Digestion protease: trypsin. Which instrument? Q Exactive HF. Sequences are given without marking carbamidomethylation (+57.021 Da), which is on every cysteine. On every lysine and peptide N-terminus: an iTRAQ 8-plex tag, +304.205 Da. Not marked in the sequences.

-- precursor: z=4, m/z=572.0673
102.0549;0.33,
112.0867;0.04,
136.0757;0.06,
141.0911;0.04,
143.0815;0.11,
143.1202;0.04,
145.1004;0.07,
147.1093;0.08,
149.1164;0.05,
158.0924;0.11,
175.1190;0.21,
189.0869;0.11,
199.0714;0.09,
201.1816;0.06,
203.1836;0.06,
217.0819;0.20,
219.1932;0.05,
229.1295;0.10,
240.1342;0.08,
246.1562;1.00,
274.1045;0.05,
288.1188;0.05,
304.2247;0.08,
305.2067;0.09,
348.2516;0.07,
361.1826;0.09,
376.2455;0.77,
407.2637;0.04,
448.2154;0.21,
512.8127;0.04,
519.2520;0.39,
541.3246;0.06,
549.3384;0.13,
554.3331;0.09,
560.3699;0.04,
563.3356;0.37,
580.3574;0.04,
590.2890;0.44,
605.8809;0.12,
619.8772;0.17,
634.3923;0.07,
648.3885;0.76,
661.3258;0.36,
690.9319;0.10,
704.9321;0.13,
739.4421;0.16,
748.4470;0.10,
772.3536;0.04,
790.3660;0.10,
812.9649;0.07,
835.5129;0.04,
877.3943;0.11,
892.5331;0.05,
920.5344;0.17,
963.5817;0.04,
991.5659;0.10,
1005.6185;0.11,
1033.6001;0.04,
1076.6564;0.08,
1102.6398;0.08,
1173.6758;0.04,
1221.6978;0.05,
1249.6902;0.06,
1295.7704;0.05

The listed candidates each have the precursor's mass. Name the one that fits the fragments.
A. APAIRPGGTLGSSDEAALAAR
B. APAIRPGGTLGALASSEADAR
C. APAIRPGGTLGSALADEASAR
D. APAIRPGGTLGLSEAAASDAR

D, APAIRPGGTLGLSEAAASDAR.

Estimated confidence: very high, 99%
Labelled peaks:
- y1, 175.1190
- y2, 246.1562
- y3, 361.1826
- y4, 448.2154
- y5, 519.2520
- y6, 590.2890
- y7, 661.3258
- y8, 790.3660
- y9, 877.3943
- b1, 376.2455
- b5^2, 407.2637
- b8^2, 512.8127
- b9^2, 563.3356
- b10^2, 619.8772
- b11, 1295.7704
- b11^2, 648.3885
- b12^2, 704.9321
- b13^2, 748.4470
- b14^2, 812.9649
- y1-NH3, 158.0924
- y2-NH3, 229.1295
- y8-H2O, 772.3536
- b9-H2O^2, 554.3331
- b13-H2O^2, 739.4421
- a1, 348.2516
- internal AA, 143.0815
- internal SE-CO, 189.0869
- internal SE-H2O, 199.0714
- internal SE, 217.0819
- internal ASD, 274.1045
- internal SEA, 288.1188
- Imm-E, 102.0549
- Imm-R-NH3, 112.0867